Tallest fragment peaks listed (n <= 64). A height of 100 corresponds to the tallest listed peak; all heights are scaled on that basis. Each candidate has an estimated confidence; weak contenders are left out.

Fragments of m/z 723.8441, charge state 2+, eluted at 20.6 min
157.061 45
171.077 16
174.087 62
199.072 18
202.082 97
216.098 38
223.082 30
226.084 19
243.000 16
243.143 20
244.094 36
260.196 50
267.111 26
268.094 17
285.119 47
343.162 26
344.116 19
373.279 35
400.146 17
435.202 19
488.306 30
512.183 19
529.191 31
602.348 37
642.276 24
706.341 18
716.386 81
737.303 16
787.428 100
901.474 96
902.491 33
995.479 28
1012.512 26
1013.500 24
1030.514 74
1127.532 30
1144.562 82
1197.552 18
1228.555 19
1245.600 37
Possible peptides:
1. NSTNENANNDLLK [99%]
Mods: none
Cleavages seen: 10 of 12
Observed mass: 1445.674 Da
Order taken from the database: N1-S2, L12-K13
Fragment matches: 260.196 is y2; 373.279 is y3; 488.306 is y4; 602.348 is y5; 716.386 is y6; 787.428 is y7; 901.474 is y8; 1030.514 is y9; 1144.562 is y10; 1245.600 is y11; 202.082 is b2; 1127.532 is y10-NH3; 285.119 is b3-H2O; 400.146 is b4-NH3; 529.191 is b5-NH3; 174.087 is a2; 216.098 is internal TN; 244.094 is internal NE; 343.162 is internal NDL; 344.116 is internal NND

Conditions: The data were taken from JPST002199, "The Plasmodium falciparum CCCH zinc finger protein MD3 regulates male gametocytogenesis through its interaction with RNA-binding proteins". Sample conditions: organism: Plasmodium falciparum. The proteins were cleaved with trypsin. For these spectra the fragmentation method was HCD.